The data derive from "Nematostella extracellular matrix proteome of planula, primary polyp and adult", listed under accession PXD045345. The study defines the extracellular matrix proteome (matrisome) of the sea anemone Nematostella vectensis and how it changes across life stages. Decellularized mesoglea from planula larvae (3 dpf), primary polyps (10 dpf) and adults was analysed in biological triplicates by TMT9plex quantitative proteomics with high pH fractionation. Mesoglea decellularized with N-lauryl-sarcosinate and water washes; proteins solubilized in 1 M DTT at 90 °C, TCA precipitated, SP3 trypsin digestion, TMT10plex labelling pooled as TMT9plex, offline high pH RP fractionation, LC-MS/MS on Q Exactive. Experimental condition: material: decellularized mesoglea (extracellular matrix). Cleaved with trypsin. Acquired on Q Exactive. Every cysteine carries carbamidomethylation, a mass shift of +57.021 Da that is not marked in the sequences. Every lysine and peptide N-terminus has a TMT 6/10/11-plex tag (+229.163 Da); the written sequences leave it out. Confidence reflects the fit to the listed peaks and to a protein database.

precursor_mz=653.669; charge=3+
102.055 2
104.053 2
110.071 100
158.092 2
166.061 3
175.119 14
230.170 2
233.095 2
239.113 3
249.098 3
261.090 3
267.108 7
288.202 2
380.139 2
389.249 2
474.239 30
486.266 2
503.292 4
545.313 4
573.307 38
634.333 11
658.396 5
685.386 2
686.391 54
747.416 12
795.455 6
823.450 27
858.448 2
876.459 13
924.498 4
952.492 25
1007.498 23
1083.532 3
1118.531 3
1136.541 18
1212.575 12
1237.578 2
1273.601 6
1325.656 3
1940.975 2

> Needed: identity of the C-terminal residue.
Arginine (R)

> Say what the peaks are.
175.119 y1, 288.202 y2, 389.249 y3, 503.292 y4, 634.333 y5, 747.416 y6, 876.459 y7, 1007.498 y8, 1136.541 y9, 1273.601 y10, 474.239 b2, 573.307 b3, 686.391 b4, 823.450 b5, 952.492 b6, 1083.532 b7, 1212.575 b8, 1325.656 b9, 158.092 y1-NH3, 486.266 y4-NH3, 858.448 y7-H2O, 1118.531 y9-H2O, 545.313 a3, 658.396 a4, 795.455 a5, 924.498 a6, 233.095 EM-CO internal, 239.113 HE-CO internal, 249.098 HE-H2O internal, 261.090 EM internal, 267.108 HE internal, 102.055 immonium E, 104.053 immonium M, 110.071 immonium H, 230.170 whole tag

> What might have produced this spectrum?
EDVIHEMEIMNTIR - 99%